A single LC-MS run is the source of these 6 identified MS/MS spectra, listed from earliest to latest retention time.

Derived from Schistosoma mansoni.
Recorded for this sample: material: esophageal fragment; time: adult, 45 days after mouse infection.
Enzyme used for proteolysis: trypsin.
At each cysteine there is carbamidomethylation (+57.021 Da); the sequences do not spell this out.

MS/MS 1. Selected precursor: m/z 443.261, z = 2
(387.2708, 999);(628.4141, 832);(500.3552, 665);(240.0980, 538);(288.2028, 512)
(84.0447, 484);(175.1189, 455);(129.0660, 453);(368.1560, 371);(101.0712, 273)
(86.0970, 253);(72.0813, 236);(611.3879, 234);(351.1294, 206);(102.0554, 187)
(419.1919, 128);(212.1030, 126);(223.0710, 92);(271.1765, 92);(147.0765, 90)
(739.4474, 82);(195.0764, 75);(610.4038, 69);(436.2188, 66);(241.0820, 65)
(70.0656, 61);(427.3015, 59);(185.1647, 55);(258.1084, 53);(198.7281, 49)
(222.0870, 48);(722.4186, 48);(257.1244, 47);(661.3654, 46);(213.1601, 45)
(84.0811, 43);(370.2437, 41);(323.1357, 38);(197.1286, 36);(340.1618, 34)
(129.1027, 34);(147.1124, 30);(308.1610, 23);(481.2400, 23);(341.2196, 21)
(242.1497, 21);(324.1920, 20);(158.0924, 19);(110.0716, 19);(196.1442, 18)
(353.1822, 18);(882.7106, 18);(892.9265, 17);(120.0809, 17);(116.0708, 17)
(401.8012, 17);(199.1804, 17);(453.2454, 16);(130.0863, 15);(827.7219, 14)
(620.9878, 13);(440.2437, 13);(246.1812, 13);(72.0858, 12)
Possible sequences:
1) EQQIVIR - 99%
Formula: C38H68N12O12 | Source protein: Putative heat shock protein 70 (Hsp70) (A0A3Q0KK62) | Location: 519-525 | Measured neutral mass: 884.507 Da
What each peak is:
72.08 imm. V
84.04 imm. E-18
86.10 imm. L/I
101.07 imm. Q
102.06 a1
158.09 y1-17
175.12 y1
185.16 int IV-28
213.16 int IV
240.10 b2-18
241.08 b2-17
242.15 int QI
257.12 int QQ
258.11 b2
271.18 y2-17
288.20 y2
341.22 int QIV
368.16 b3-18
370.24 y3-17
387.27 y3
481.24 b4-18
500.36 y4
611.39 y5-17
628.41 y5
739.45 y6-17

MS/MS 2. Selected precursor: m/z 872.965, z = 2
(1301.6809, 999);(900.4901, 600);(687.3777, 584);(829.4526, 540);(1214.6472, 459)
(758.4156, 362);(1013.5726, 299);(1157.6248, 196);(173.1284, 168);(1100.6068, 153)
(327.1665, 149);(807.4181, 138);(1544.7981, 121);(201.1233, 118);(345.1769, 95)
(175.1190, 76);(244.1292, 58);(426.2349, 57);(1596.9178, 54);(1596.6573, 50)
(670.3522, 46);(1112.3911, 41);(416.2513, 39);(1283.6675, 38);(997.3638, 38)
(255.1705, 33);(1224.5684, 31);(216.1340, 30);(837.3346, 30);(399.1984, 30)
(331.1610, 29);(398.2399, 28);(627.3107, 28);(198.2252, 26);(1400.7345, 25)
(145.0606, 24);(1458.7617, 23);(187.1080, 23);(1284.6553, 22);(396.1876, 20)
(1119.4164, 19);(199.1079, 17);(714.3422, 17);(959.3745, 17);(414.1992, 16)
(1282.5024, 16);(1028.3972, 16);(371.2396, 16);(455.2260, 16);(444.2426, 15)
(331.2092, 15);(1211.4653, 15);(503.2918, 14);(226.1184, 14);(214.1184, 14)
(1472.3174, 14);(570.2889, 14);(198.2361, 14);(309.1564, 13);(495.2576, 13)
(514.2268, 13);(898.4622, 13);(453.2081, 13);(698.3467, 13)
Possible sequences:
1) TVSGVSGGSLAAAPSTAGVR - 99%
Formula: C72H125N23O27 | Source protein: Putative histone h1/h5 (G4V6K8) | Location: 2-21 | Measured neutral mass: 1743.915 Da
What each peak is:
145.06 int SG
173.13 a2
175.12 y1
187.11 int VS
201.12 b2
214.12 int AAA
226.12 int VSG-18
244.13 int VSG
327.17 b4-18
331.16 int SGVS
331.21 y3
345.18 b4
414.20 int PSTAG
416.25 a5
426.23 b5-18
444.24 b5
503.29 y5
570.29 b7-18
627.31 b8-18
670.35 y7-17
687.38 y7
714.34 b9-18
758.42 y8
829.45 y9
898.46 b11-18
900.49 y10
1013.57 y11
1100.61 y12
1157.62 y13
1214.65 y14
1283.67 y15-18
1284.66 y15-17
1301.68 y15
1544.80 y18

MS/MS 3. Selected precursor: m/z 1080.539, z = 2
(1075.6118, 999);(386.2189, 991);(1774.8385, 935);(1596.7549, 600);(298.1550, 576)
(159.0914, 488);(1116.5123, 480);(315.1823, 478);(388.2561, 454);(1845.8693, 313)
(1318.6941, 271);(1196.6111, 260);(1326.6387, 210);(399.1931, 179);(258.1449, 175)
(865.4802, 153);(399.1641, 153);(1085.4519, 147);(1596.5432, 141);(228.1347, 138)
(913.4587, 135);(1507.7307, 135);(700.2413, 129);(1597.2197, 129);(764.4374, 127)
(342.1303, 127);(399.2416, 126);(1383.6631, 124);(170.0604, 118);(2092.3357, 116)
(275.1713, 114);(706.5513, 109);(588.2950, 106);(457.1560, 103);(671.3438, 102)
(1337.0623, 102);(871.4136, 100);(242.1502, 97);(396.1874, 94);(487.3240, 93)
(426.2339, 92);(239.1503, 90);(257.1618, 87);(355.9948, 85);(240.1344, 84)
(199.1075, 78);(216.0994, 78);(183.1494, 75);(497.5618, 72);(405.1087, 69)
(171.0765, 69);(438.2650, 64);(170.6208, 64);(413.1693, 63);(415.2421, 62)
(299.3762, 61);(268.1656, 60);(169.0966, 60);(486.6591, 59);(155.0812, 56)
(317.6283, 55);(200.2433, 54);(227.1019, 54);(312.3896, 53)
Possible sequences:
1) WKAPEDDGGEPITNYVLQK - 99%
Formula: C97H146N24O32 | Measured neutral mass: 2159.063 Da
What each peak is:
159.09 imm. W
169.10 int AP
199.11 int PE-28
216.10 int TN
227.10 int PE
242.15 int LQ
257.16 y2-18
258.14 y2-17
275.17 y2
298.16 b2-17
315.18 b2
342.13 int PED
386.22 b3
388.26 y3
413.17 int APED
426.23 int KAPE
457.16 int PEDD
487.32 y4
764.44 y6
865.48 y7
1075.61 y9
1085.45 b10
1318.69 y12
1774.84 y16
1845.87 y17

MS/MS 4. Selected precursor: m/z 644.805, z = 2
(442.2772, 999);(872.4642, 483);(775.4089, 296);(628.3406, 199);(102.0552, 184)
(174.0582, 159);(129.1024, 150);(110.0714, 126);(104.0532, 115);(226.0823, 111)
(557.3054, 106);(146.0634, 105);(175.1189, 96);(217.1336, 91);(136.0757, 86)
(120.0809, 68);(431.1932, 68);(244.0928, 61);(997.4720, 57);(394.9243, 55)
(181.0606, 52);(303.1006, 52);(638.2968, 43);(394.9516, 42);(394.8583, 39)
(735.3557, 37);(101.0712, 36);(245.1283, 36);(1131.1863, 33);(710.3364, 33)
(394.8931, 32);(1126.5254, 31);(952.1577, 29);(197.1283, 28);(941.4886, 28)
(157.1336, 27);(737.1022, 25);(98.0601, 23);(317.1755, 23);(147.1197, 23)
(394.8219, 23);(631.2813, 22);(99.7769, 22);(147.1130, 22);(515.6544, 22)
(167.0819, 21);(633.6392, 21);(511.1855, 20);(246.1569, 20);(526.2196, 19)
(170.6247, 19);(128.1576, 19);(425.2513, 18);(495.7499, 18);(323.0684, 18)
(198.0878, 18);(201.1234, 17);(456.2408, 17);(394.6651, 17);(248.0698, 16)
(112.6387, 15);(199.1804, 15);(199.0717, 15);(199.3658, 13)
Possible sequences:
1) (ac)-MENPFADPVAR - 99%
Formula: C56H85N15O18S | Source protein: Secretory carrier-associated membrane protein (G4VH48) | Location: 1-11 | Measured neutral mass: 1287.595 Da
What each peak is:
102.06 imm. E
104.05 imm. M
120.08 imm. F
146.06 a1
174.06 b1
175.12 y1
197.13 int PV
217.13 int PF-28
226.08 int EN-18
244.09 int EN
245.13 int PF
246.16 y2
303.10 b2
425.25 y4-17
431.19 int PFAD
442.28 y4
557.31 y5
628.34 y6
775.41 y7
872.46 y8

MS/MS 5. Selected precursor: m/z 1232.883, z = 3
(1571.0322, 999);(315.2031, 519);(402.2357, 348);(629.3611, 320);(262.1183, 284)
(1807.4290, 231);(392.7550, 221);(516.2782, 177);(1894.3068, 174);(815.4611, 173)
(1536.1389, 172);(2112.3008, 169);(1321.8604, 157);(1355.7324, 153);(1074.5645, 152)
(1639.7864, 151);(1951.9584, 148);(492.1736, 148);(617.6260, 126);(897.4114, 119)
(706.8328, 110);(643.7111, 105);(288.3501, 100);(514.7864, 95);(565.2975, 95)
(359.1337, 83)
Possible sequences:
1) NFDDEGESDLSNANDLAHLSSEFDSATSVLNSPAK - 90%
Formula: C154H234N42O64 | Measured neutral mass: 3695.627 Da
What each peak is:
262.12 b2
315.20 y3
359.13 b3-18
402.24 y4
492.17 b4
516.28 y5
629.36 y6
815.46 y8
1639.79 y16

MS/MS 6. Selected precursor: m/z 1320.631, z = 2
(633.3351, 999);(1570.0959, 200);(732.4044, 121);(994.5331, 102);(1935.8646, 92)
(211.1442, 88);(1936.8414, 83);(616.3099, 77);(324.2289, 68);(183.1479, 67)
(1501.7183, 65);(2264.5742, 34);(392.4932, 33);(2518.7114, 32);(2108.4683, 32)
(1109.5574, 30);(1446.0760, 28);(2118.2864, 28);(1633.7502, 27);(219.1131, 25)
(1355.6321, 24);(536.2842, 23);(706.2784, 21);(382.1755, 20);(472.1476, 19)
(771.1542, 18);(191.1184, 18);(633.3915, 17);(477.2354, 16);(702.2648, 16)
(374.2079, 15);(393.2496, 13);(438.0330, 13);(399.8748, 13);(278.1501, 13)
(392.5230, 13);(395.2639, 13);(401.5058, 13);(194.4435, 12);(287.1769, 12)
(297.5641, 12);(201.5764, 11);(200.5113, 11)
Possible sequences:
1) AFYPLLSTDMFNMDYVVPPTYR - 90%
Formula: C124H178N26O34S2 | Measured neutral mass: 2639.247 Da
What each peak is:
183.15 int PL-28
191.12 a2
211.14 int PL
219.11 b2
324.23 int PLL
374.21 int YPL
382.18 b3
393.25 int VVPP
477.24 int DYVV
536.28 y4
616.31 y5-17
633.34 y5
732.40 y6
994.53 y8
1109.56 y9
1501.72 y12
1935.86 y16